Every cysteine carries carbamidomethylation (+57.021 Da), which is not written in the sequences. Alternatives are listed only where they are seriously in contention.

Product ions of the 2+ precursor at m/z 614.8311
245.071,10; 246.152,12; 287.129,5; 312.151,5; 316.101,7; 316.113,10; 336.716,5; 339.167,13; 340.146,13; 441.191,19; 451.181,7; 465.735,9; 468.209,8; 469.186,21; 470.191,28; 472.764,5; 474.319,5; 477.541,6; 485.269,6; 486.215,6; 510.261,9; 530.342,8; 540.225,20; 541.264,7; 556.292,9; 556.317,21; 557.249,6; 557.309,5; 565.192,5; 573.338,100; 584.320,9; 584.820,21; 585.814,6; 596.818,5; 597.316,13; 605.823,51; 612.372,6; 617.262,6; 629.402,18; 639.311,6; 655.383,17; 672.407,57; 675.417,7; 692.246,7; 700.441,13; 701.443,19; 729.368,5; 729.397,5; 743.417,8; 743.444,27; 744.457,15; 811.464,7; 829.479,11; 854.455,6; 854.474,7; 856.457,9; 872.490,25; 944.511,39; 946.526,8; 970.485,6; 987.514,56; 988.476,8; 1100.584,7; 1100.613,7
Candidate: QLDEAVGK[+43.0058]VAR (0.90)
PTMs: carbamylation on K8
Molecular formula: C51H89N17O18
Mass error: -7.7 ppm
Backbone bonds with an ion: 7 of 10
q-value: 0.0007
Neutral mass: 1227.648 Da
Explained peaks: 573.338 y5+ | 672.407 y6+ | 987.514 y9+ | 605.823 p-H2O++ | 743.444 y7+ | 872.490 y8+ | 469.186 b4-NH3+ | 556.317 y5-NH3+ | 540.225 b5-NH3+ | 655.383 y6-NH3+ | 339.167 b3-H2O+ | 340.146 b3-NH3+ | 246.152 y2+ | 316.113 DEA internal | 468.209 b4-H2O+ | 1100.613 y10+ | 854.474 y8-H2O+ | 557.249 b5+ | 486.215 b4+ | 970.485 y9-NH3+ | 336.716 y6++

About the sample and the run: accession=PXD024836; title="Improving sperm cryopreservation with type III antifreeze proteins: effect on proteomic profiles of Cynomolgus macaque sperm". Proteolytic enzyme: trypsin. Measured on timsTOF Pro.